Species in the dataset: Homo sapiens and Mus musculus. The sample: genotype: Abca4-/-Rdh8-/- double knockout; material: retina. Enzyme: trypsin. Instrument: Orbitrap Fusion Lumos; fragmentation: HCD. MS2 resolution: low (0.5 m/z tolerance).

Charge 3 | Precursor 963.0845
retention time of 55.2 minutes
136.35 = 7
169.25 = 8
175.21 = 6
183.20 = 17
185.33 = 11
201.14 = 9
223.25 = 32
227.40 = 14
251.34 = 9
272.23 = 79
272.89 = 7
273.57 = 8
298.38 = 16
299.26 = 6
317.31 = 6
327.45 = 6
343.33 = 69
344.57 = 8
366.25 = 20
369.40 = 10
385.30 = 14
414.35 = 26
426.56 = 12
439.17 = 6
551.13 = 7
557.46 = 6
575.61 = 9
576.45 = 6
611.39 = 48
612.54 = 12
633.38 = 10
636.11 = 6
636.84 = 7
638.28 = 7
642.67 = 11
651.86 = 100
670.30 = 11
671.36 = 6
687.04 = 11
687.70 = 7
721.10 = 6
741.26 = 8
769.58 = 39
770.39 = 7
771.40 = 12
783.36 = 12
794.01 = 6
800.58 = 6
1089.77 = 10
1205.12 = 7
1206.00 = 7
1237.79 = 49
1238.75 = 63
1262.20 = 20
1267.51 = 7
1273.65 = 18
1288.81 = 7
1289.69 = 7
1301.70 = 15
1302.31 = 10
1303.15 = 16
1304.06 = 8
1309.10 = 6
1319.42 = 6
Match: unassigned